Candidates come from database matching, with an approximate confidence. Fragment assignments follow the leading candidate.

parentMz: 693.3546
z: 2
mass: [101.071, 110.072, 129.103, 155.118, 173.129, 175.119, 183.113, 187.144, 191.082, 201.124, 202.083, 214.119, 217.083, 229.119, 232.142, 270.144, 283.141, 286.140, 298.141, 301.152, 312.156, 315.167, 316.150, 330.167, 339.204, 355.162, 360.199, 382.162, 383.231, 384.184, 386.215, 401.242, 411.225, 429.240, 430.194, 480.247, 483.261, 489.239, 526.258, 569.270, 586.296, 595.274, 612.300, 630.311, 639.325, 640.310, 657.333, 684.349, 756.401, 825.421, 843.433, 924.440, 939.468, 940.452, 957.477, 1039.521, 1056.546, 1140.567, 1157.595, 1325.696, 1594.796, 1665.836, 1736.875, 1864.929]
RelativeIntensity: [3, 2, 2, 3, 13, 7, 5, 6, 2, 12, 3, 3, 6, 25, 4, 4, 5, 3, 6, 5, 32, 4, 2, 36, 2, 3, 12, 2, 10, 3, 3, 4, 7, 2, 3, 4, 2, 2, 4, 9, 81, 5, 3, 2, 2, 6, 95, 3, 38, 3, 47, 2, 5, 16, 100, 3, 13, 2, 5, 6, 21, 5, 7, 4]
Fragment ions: immonium Q 101.071, y1 175.119, a2 201.124, int. NS 202.083, int. VN 214.119, int. DT 217.083, b2 229.119, y2 232.142, int. VNS-H2O 283.141, int. APE 298.141, int. VNS 301.152, b3-H2O 312.156, int. TVN 315.167, int. DTV 316.150, b3 330.167, int. PEQ 355.162, y3 360.199, a4 401.242, b4-H2O 411.225, b4 429.240, int. DTVN 430.194, y4 489.239, y5-NH3 569.270, y5 586.296, b6-H2O 612.300, b6 630.311, y6-H2O 639.325, y6-NH3 640.310, y6 657.333, parent-H2O++ 684.349, y7 756.401, y8-H2O 825.421, y8 843.433, y9-H2O 939.468, y9-NH3 940.452, y9 957.477, y10-NH3 1039.521, y10 1056.546, y11-NH3 1140.567, y11 1157.595
Assignment: LDTVNSVAPEQGR
Assignment confidence: very strong, 99%
Could also be: none
Mods: none; Error: -0.0 ppm; Intensity explained: 84%; Backbone bonds with an ion: 11 of 12; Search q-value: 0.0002; Protein: Transcription termination factor Rho (rho, A0ABY3YY75); Location: 371-383; Observed mass: 1384.695 Da

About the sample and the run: Organism: Streptomyces rimosus subsp. rimosus. Conditions of this sample: material: cells. Enzymatic digestion was performed using trypsin. The spectra were recorded on Q Exactive HF. Charge deconvolution was applied to those fragments whose charge was readable.